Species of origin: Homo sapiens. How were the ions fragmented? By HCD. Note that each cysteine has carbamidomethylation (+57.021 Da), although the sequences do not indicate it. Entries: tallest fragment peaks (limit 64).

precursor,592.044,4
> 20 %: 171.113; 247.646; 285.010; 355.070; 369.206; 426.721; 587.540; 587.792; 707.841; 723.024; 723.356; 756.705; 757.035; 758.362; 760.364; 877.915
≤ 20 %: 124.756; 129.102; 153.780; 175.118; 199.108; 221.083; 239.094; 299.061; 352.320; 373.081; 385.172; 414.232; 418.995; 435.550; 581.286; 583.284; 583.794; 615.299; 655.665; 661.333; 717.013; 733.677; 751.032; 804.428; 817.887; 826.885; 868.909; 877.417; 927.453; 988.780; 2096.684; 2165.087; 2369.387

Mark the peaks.
y(1)+	175.12
y(3)++	247.65
y(5)++	369.21
y(6)++	426.72
y(9)++	615.30
y(11)++	707.84
y(12)++	758.36
y(13)++	826.89
y(14)++	877.42
y(18)+++	723.02
y(19)+++	756.71
b(2)+	199.11
b(4)+	385.17
y(13)-H2O++	817.89
y(14)-NH3++	868.91
a(2)+	171.11
precursor-H2O++++	587.54
precursor-NH3++++	587.79
int. GEKV	414.23
y(18)+++ 13C	723.36
y(19)+++ 13C	757.04
y(14)++ 13C	877.92

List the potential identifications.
{"PTGEKVTHTGQVYDDKDYRR": "firm"}

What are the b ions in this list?
b2 and b4.

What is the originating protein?
NADH dehydrogenase [ubiquinone] iron-sulfur protein 6, mitochondrial (NDUFS6, O75380), residues 34 to 53.

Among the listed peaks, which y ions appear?
y1, y3, y5, y6, y9, y11, y12, y13, y14, y18 and y19.

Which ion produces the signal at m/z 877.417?
You are looking at y(14)++ at m/z 877.417, which corresponds to the last 14 residues (THTGQVYDDKDYRR), charge 2+.